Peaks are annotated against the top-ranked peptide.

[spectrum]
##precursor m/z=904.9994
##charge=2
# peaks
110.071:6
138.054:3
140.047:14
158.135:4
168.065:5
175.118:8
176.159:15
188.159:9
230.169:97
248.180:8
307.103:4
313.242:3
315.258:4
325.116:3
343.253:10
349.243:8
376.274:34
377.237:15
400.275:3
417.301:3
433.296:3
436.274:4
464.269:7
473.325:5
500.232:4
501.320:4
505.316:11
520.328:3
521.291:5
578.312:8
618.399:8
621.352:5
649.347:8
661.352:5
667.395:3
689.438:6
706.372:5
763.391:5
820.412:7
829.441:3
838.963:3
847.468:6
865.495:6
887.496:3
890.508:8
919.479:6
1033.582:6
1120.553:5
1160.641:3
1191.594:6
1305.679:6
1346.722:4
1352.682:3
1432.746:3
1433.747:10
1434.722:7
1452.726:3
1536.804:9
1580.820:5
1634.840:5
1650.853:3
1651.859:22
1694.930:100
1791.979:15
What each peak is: tag ion (230.17) | a1 (349.24) | y1 (376.27) | b1 (377.24) | a2 (436.27) | b2 (464.27) | y2 (505.32) | b3 (521.29) | b4 (578.31) | y3 (618.40) | a5 (621.35) | b5 (649.35) | y4 (689.44) | b6 (706.37) | b7 (763.39) | b8 (820.41) | y6 (890.51) | b9 (919.48) | b11 (1120.55) | y10 (1160.64) | b12 (1191.59) | y14 (1432.75)
Proposed peptides:
#1 (+229.16)-FSGGAGGGVSNALEK(+229.16) | near certain
PTMs: a TMT 6/10/11-plex tag on the N-terminus and a TMT 6/10/11-plex tag on K15
Elemental formula: C73[13C]8H131N19[15N]2O25
Theoretical neutral mass: 1807.9834 Da
Matched intensity: 43%
Cleavages seen: 13 of 14
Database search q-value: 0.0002
Protein's organism: Nematostella vectensis
Order not shown by the fragments: S10-N11

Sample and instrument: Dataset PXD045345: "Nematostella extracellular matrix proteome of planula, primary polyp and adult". The biological material was derived from Nematostella vectensis. Sample details: material: decellularized mesoglea (extracellular matrix). The proteins were cleaved with trypsin. The mass spectrometer was Q Exactive.